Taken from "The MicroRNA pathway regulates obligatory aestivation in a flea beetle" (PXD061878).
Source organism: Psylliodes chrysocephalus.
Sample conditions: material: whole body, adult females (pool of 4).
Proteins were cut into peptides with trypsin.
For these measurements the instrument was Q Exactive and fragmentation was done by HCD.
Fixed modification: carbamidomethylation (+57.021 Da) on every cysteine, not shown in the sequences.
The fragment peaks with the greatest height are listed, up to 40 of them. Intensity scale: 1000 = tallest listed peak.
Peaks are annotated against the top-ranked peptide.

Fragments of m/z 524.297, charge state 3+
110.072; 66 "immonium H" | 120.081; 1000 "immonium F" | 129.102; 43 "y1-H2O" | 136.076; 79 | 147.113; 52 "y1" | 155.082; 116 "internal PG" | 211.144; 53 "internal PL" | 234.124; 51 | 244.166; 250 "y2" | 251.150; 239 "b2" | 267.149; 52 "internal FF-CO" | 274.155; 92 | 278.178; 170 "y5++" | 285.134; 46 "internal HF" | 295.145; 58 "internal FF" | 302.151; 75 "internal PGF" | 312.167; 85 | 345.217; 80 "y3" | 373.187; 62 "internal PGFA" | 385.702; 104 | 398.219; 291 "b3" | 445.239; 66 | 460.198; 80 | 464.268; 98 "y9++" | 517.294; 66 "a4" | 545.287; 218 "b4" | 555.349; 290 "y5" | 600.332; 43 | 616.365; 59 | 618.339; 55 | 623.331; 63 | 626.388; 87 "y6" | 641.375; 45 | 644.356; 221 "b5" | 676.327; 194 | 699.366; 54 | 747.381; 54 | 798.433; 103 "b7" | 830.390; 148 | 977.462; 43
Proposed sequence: LHFFVPGFAPLTPK (0.99)
Mods: none; Chemical formula: C80H115N17O16; Calculated monoisotopic mass: 1569.8708 Da; Matched intensity: 74%; Source protein: Tubulin beta chain (PSYICH_LOCUS1766, A0A9P0CFZ7); Location: 263-276; Species: Psylliodes chrysocephalus; Precursor neutral mass: 1569.869 Da; Residues the ladder does not order: L1-H2, P6-G7, P10-L11